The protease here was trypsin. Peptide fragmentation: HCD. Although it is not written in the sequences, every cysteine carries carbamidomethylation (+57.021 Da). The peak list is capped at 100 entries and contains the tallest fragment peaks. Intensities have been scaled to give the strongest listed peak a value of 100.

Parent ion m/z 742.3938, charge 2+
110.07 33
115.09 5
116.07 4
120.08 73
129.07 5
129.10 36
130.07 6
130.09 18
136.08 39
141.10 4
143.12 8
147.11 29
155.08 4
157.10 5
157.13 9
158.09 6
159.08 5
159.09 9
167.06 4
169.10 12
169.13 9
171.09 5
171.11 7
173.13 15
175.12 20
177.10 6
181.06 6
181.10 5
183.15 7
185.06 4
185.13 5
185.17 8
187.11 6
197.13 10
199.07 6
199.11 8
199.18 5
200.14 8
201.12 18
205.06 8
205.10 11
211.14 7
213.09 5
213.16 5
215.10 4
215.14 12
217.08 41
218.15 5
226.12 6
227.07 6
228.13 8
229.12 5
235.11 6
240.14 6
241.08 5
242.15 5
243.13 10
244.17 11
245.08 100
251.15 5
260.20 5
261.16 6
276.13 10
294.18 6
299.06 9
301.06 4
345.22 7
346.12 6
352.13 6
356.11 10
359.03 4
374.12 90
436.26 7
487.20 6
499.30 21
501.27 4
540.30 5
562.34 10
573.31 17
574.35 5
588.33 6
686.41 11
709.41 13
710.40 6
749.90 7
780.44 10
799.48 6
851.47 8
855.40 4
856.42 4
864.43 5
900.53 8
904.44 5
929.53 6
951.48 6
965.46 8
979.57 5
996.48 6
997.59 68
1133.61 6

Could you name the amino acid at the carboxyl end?
Lysine, i.e. K.

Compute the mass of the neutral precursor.
(m/z − 1.00728) × 2 = 1482.773 Da.

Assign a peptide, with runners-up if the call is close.
DEELPTLLHFAAK
Match confidence: confident, 99%

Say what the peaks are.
[(147.11, "y1"), (218.15, "y2"), (436.26, "y4"), (573.31, "y5"), (686.41, "y6"), (900.53, "y8"), (997.59, "y9"), (499.30, "y9(2+)"), (245.08, "b2"), (374.12, "b3"), (487.20, "b4"), (129.10, "y1-H2O"), (130.09, "y1-NH3"), (200.14, "y2-H2O"), (201.12, "y2-NH3"), (979.57, "y9-H2O"), (227.07, "b2-H2O"), (356.11, "b3-H2O"), (217.08, "a2"), (346.12, "a3"), (171.11, "int(PT-CO)"), (181.10, "int(PT-H2O)"), (183.15, "int(LP-CO)"), (197.13, "int(TL-H2O)"), (199.11, "int(PT)"), (211.14, "int(LP)"), (215.14, "int(TL)"), (243.13, "int(EL)"), (251.15, "int(LH)"), (562.34, "int(PTLLH)"), (709.41, "int(PTLLHF)"), (110.07, "immonium H"), (120.08, "immonium F")]

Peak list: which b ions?
b2, b3 and b4.